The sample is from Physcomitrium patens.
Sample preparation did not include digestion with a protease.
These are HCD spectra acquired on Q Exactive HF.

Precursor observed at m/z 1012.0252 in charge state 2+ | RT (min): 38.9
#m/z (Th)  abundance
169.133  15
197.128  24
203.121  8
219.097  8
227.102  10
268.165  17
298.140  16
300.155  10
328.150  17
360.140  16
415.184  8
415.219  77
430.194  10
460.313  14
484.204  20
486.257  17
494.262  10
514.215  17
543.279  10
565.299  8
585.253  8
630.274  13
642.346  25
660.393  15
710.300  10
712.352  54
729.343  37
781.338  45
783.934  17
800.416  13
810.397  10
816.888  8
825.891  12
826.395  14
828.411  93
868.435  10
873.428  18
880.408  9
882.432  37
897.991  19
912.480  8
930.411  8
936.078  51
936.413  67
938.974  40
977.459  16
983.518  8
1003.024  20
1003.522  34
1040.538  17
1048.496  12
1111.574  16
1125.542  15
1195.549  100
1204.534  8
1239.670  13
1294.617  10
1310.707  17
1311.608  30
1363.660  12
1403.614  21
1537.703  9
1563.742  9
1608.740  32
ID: [Acetyl]-ADVEGAKAKAHQDAESILK [almost certain]
Modifications: acetylation on the N-terminus
Calculated monoisotopic mass: 2022.0382 Da
Protein: Uncharacterized protein (LOC112281818, A9TGT5)
Protein positions: 2-20
Order taken from the database: A1-D2, H11-D13, A14-E15
Fragment matches:
mz,ion
300.155,a3
328.150,b3
460.313,y4
514.215,b5
585.253,b6
660.393,y6
783.934,y15^2
816.888,b16-18^2
825.891,b16^2
826.395,b16^2 M+1
873.428,b17-18^2
882.432,b17^2
897.991,y17^2
912.480,b9
938.974,b18^2
983.518,b10
1003.024,parent-18^2
1003.522,parent-17^2
1040.538,y9
1111.574,y10
1239.670,y11
1310.707,y12
1363.660,b13
1563.742,b15